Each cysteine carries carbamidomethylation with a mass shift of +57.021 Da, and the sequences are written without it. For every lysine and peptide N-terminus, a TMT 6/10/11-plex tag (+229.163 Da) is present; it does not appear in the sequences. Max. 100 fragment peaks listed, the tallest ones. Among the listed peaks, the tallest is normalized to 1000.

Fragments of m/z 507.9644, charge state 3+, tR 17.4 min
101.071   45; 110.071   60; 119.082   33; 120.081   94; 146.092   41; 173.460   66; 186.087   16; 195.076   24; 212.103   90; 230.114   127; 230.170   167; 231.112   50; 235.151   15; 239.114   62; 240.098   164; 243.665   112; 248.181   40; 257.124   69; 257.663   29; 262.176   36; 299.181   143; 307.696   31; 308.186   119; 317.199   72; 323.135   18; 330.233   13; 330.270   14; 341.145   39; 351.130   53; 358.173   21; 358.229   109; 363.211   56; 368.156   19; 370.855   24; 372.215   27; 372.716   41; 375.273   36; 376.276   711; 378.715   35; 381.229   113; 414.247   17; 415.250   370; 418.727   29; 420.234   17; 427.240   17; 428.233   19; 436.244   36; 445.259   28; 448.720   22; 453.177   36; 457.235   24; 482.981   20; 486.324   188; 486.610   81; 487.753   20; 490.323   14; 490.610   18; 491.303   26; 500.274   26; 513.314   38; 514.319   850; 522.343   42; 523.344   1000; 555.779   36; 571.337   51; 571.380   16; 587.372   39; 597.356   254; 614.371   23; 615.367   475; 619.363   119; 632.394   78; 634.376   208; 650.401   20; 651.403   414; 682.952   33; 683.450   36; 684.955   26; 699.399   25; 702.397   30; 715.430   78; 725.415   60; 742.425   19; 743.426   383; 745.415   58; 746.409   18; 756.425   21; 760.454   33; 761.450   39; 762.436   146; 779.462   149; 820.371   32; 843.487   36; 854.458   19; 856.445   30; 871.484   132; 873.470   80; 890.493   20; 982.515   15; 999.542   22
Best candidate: QGVTQQQFK
ID confidence: very strong, 99%
Mods: only the fixed ones | Molecular formula: C62[13C]8H114N16[15N]2O19 | Intensity explained: 69% | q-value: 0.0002 | Protein's organism: Homo sapiens | Measured neutral mass: 1520.871 Da | Order not shown by the fragments: none
Fragment ions:
mz,ion
101.07,Q immonium
120.08,F immonium
212.10,int TQ-H2O
230.11,int TQ
230.17,whole tag
257.12,int QQ
262.18,y2++
330.23,a1+
358.17,int TQQ
358.23,b1+
376.28,y1+
415.25,b2+
486.32,a3+
514.32,b3+
523.34,y2+
587.37,a4+
597.36,b4-H2O+
615.37,b4+
634.38,y3-NH3+
651.40,y3+
715.43,a5+
725.42,b5-H2O+
743.43,b5+
761.45,y4-H2O+
762.44,y4-NH3+
779.46,y4+
843.49,a6+
854.46,b6-NH3+
871.48,b6+
890.49,y5-NH3+
982.52,b7-NH3+
999.54,b7+

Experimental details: The analysed material came from Homo sapiens. Digestion of the proteins employed trypsin. Setup: Orbitrap Fusion, HCD.